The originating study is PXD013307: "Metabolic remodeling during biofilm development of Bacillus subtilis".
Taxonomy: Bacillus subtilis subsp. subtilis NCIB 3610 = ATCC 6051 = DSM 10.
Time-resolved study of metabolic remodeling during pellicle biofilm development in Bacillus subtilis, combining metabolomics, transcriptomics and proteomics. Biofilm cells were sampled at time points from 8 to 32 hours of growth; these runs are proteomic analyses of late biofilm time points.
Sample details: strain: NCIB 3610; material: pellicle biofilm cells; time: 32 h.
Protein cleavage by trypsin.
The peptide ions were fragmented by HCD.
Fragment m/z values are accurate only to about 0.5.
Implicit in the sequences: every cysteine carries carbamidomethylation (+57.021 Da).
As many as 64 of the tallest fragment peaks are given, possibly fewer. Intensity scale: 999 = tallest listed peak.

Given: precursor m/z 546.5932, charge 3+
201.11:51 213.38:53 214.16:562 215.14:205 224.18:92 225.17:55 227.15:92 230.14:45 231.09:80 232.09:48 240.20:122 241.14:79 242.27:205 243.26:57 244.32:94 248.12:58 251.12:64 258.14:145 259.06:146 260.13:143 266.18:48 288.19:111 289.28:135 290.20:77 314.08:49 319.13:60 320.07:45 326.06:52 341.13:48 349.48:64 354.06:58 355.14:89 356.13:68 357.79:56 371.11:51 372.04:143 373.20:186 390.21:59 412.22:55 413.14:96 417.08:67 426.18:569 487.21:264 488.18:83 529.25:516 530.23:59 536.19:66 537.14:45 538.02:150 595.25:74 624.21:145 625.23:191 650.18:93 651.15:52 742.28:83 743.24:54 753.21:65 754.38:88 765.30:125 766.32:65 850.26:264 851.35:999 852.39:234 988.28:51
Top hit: KHEAEFMDYPAATK - 0.99
Formula: C73H108N18O23S | Theoretical neutral mass: 1636.7555 Da | Precursor error: +1.4 ppm | Matched intensity: 22% | Cleavages seen: 8 of 13 | Species: Bacillus subtilis | Measured neutral mass: 1636.758 Da | Stretches of unproven order: K1-H2, E3-E5, A12-K14
Assigned peaks: 319.13: y3; 390.21: y4; 487.21: y5; 244.32: y5^2; 650.18: y6; 765.30: y7; 266.18: b2; 595.25: b5; 742.28: b6; 988.28: b8; 625.23: b10^2; 230.14: y2-H2O; 231.09: y2-NH3; 373.20: y4-NH3; 372.04: b6^2 or y4-H2O; 488.18: y5 iso1; 651.15: y6 iso1; 766.32: y7 iso1